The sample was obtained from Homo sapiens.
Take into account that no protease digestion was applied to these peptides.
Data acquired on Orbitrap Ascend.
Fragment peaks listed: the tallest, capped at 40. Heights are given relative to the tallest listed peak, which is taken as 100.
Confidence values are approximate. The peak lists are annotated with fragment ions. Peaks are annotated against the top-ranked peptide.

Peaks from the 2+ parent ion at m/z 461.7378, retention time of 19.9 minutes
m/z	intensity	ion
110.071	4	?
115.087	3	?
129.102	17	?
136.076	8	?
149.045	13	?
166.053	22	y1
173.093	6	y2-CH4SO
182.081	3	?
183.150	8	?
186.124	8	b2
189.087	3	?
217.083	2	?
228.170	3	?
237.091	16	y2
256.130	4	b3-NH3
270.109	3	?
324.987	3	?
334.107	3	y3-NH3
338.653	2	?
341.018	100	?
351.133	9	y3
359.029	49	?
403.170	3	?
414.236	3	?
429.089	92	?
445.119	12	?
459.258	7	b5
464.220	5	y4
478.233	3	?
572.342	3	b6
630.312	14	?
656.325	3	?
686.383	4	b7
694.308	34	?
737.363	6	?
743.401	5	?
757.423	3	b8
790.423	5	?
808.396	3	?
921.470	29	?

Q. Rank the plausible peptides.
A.
#1 GKSSVINAM(ox) - confident, 99%

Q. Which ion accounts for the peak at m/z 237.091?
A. m/z 237.091 is y2: the last 2 residues (AM), charge 1+.